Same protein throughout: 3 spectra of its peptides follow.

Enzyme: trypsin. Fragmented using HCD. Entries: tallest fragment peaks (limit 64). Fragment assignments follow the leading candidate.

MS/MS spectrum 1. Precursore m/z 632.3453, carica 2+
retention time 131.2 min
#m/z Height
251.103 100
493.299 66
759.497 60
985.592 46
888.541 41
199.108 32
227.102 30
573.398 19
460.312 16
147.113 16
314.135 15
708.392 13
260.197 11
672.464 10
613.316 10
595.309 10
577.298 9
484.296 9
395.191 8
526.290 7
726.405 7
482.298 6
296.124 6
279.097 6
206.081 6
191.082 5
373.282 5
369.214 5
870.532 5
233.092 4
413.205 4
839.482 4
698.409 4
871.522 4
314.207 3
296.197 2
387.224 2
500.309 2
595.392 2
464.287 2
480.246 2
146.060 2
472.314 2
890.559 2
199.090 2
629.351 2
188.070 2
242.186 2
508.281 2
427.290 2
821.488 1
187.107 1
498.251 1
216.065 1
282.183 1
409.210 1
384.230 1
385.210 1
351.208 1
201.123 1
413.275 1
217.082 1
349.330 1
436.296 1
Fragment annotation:
147.113: y1
187.107: int SV
199.108: int PE-CO
201.123: int LS
217.082: int ES
227.102: int PE
242.186: y2-H2O
251.103: a2
260.197: y2
279.097: b2
296.124: int PES-H2O
296.197: int LSL-H2O
314.135: int PES
314.207: int LSL
373.282: y3
387.224: int SVLS
413.205: int PESV
413.275: int VLSL
427.290: int LSLI
460.312: y4
484.296: y9-H2O(2+)
493.299: y9(2+)
526.290: int PESVL
573.398: y5
613.316: int PESVLS
672.464: y6
759.497: y7
870.532: y8-H2O
888.541: y8
985.592: y9
Candidates, best first: {"DYPESVLSLIK": 0.99}

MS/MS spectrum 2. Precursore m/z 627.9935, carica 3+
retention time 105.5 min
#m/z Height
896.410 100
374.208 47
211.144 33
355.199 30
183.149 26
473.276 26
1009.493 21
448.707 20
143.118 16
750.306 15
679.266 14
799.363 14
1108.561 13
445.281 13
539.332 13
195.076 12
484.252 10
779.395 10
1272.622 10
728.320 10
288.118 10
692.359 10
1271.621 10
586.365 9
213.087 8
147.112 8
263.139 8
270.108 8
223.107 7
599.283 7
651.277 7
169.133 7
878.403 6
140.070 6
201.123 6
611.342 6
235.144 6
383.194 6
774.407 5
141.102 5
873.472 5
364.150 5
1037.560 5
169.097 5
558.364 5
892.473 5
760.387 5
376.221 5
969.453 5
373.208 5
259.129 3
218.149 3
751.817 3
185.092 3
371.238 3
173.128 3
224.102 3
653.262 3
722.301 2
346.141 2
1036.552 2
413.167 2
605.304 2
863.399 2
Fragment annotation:
141.102: int PA-CO
147.112: y1
169.097: int PA
183.149: int IP-CO
201.123: y2-NH3
211.144: int IP
213.087: b2-H2O
218.149: y2
235.144: int YV-CO
263.139: int YV
270.108: b3-H2O
288.118: b3
374.208: int PLY
376.221: int LYV
383.194: b4-H2O
413.167: int PAED
448.707: y8(2+)
473.276: int PLYV
484.252: y4
599.283: y5
611.342: b6
679.266: int PAEDEH
728.320: y6
774.407: b7
799.363: y7
873.472: b8
878.403: y8-H2O
896.410: y8
1009.493: y9
1108.561: y10
1271.621: y11
1272.622: y11+i
Candidates, best first: {"ETGIPLYVLPAEDEHAK": 0.99}

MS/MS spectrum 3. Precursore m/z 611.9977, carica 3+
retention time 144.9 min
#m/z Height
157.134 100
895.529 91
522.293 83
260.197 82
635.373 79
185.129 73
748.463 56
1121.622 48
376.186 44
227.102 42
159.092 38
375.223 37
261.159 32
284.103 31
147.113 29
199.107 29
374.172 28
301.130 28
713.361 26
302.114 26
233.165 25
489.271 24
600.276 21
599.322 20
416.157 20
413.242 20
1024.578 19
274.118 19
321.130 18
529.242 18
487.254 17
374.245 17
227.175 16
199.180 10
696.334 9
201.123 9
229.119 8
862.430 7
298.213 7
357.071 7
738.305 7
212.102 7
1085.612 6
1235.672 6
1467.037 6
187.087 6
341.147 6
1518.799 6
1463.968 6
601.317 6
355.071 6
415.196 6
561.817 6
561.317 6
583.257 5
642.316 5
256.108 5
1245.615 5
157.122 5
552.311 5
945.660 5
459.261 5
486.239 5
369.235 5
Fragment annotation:
147.113: y1
157.134: a2
159.092: Imm-W
185.129: b2
199.107: int PE-CO
199.180: int LI-CO
201.123: int ID-CO
212.102: int NP
227.102: int PE
227.175: int LI
229.119: int ID
233.165: int FL-CO
260.197: y2
261.159: int FL
274.118: int DW-CO
298.213: b3
301.130: int WN
302.114: int DW
341.147: int NPE
374.172: int PEF
374.245: int FLI
375.223: y3
376.186: int IFD
413.242: b4
415.196: int IDW
416.157: int DWN
487.254: int PEFL
489.271: int LIFD
522.293: y4
529.242: int IDWN
552.311: y9-H2O(2+)
561.317: y9(2+)
561.817: y9(2+)+i
599.322: b5
635.373: y5
696.334: b6-NH3
713.361: b6
748.463: y6
895.529: y7
1024.578: y8
1121.622: y9
1235.672: y10
Candidates, best first: {"ALIDWNPEFLIFDLK": 0.99}

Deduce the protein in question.
Uncharacterized protein (Bd0991, Q6MP73, Bdellovibrio bacteriovorus).

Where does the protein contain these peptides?
ALIDWNPEFLIFDLK (48-62), DYPESVLSLIK (63-73), ETGIPLYVLPAEDEHAK (144-160).

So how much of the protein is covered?
The peptides cover 43 of the 193 residues, i.e. 22%.